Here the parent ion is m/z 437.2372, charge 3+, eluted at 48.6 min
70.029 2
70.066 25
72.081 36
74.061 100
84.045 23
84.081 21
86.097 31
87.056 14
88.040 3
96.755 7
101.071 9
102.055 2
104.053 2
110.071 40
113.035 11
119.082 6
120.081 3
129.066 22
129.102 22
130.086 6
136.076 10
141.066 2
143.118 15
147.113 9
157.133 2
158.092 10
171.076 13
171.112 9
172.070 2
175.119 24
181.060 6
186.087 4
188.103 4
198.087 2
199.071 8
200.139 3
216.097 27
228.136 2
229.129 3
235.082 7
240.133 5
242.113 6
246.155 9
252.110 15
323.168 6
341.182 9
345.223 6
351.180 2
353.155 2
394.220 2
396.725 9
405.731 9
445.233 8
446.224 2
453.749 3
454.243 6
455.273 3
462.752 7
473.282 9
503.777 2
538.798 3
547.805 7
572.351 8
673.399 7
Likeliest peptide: TNAVNHTVQVAR, 0.99
Chemical formula: C54H92N20O18; Calculated mass: 1308.6898 Da; Mass error: -0.1 ppm; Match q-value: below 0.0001; From protein: Cytochrome P450 (TRIADDRAFT_54379, B3RRV3); Residues: 242-253; Precursor neutral mass: 1308.690 Da; Order not fixed by the main ion series: T1-N2, A3-V4
Annotation: 72.081 [imm. V], 74.061 [a(1)+], 84.045 [imm. Q-NH3], 87.056 [imm. N], 101.071 [imm. Q], 110.071 [imm. H], 143.118 [internal AV-CO], 158.092 [y(1)-NH3+], 171.112 [internal AV], 175.119 [y(1)+], 186.087 [internal NA], 188.103 [a(2)+], 198.087 [b(2)-H2O+], 199.071 [b(2)-NH3+], 216.097 [b(2)+], 229.129 [y(2)-NH3+], 246.155 [y(2)+], 252.110 [internal NH], 345.223 [y(3)+], 351.180 [internal VNH], 353.155 [internal NHT], 396.725 [y(7)-H2O++], 405.731 [y(7)++], 453.749 [y(8)-H2O++], 454.243 [y(8)-NH3++], 455.273 [y(4)-H2O+], 462.752 [y(8)++], 473.282 [y(4)+], 503.777 [y(9)-NH3++], 538.798 [y(10)-H2O++], 547.805 [y(10)++], 572.351 [y(5)+], 673.399 [y(6)+]

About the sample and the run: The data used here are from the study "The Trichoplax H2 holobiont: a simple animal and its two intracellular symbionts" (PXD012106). The sample analysed here came from Trichoplax sp. H2. Sample conditions: material: whole animals. The proteins were cleaved with trypsin. Run on Q Exactive, fragmented with HCD.